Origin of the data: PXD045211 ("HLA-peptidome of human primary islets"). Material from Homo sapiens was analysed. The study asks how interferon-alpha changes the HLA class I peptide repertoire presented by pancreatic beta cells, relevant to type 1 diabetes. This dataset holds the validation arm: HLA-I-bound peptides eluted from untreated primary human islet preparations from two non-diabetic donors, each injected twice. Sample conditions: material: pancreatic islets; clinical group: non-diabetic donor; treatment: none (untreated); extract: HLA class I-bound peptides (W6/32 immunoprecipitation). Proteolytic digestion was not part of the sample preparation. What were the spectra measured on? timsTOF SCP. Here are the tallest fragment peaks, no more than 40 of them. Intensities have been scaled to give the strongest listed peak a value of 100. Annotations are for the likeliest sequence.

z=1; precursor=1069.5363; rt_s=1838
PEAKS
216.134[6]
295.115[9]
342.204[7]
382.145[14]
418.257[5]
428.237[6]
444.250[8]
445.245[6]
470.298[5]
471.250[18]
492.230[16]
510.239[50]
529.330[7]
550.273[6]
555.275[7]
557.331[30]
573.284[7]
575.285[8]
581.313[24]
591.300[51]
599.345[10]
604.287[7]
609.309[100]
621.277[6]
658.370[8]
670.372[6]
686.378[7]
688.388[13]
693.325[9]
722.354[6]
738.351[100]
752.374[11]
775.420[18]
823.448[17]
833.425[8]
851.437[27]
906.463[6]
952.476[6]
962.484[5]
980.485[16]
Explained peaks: 688.39 y(6) | 775.42 y(7) +S | 906.46 y(8) +M | 295.12 b(2) +YM | 382.15 b(3) +S | 510.24 b(4) +K | 609.31 b(5) +V | 738.35 b(6) +E | 851.44 b(7) +L | 980.49 b(8) +E | 670.37 y(6)-H2O | 492.23 b(4)-H2O | 591.30 b(5)-H2O | 833.43 b(7)-H2O | 581.31 a(5) | 823.45 a(7) | 952.48 a(8) | 216.13 internal-SK | 342.20 internal-VEL | 444.25 internal-SKVE | 470.30 internal-KVEL | 471.25 internal-VELE
Candidate peptides:
* YMSKVELEA - 99%
Modifications: none; Molecular formula: C47H76N10O16S; Monoisotopic mass: 1068.5161 Da; Protein: Keratin, type II cytoskeletal 7 (KRT7, P08729); Organism: Homo sapiens